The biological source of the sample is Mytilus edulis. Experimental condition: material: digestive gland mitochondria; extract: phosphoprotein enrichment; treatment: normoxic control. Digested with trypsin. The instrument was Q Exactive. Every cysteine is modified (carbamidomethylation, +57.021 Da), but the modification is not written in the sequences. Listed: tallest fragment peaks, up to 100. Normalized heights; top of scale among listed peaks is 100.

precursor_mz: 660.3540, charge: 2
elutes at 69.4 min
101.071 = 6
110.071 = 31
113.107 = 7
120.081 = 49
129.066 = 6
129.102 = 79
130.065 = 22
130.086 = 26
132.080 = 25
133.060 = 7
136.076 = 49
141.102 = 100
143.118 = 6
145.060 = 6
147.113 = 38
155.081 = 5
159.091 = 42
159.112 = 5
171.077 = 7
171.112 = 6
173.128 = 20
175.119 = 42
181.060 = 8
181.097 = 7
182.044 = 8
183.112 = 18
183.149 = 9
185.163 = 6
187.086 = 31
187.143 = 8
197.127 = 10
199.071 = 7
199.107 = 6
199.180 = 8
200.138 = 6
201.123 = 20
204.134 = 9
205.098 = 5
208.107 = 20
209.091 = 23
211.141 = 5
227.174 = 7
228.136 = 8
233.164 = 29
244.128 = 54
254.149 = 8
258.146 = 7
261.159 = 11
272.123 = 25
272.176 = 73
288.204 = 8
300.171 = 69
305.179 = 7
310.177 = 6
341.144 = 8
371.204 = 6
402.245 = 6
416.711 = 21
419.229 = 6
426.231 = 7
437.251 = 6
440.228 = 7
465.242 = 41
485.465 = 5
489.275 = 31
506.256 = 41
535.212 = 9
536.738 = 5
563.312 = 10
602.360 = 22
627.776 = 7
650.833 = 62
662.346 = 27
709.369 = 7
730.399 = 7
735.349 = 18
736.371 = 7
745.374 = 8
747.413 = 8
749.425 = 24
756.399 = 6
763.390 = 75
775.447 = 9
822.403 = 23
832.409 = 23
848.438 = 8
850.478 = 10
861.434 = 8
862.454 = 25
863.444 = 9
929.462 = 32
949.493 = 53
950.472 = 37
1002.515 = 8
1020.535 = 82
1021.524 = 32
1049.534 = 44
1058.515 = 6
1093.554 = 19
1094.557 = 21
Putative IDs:
  LWASVTGVSNTGK (0.99)
Modifications: none; Backbone bonds with an ion: 10 of 12; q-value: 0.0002
Labelled peaks: {"129.102": "y1-H2O", "130.086": "y1-NH3", "147.113": "y1", "159.091": "imm. W", "204.134": "y2", "244.128": "int GVS", "258.146": "int ASV", "272.176": "a2", "300.171": "b2", "305.179": "y3", "371.204": "b3", "419.229": "y4", "440.228": "b4-H2O", "506.256": "y5", "662.346": "y7", "745.374": "y8-H2O", "763.390": "y8", "862.454": "y9", "949.493": "y10", "1002.515": "y11-H2O", "1020.535": "y11"}